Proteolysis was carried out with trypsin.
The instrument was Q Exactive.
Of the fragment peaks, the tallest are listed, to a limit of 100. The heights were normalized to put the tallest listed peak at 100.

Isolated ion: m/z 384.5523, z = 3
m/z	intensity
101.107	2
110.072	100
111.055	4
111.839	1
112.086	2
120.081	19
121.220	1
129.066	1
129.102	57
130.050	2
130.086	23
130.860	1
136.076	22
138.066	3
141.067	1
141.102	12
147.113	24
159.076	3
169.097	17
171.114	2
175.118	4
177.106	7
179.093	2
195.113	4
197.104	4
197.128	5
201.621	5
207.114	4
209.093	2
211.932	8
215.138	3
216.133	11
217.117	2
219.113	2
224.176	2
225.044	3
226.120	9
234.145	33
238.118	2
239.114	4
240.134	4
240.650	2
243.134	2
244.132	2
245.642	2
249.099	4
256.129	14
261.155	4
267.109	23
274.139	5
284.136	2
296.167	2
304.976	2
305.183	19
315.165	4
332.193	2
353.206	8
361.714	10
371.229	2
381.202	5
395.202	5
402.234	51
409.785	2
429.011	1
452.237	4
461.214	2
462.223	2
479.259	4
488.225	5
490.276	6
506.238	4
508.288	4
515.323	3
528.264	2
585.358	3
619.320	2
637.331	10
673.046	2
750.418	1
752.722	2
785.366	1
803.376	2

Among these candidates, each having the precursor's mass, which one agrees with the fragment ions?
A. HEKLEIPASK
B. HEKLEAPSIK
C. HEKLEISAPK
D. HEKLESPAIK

Answer A: HEKLEIPASK.

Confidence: 99%
Annotation:
* 110.072 = imm(H)
* 129.102 = y1-18
* 402.234 = y4
* 234.145 = y2
* 147.113 = y1
* 267.109 = b2
* 130.086 = y1-17
* 305.183 = y3
* 169.097 = int(PA)
* 256.129 = int(PAS)
* 141.102 = int(PA-28)
* 216.133 = y2-18
* 637.331 = b5
* 490.276 = b4-18
* 201.621 = y4^2
* 395.202 = b3
* 508.288 = b4
* 249.099 = b2-18
* 239.114 = a2
* 515.323 = y5
* 215.138 = int(LE-28)
* 159.076 = int(AS)
* 217.117 = y2-17
* 619.320 = b5-18
* 245.642 = b4-18^2
* 371.229 = int(EKL)
* 238.118 = int(PAS-18)
* 243.134 = int(LE)
* 101.107 = imm(K)
* 750.418 = b6
* 141.067 = int(AS-18)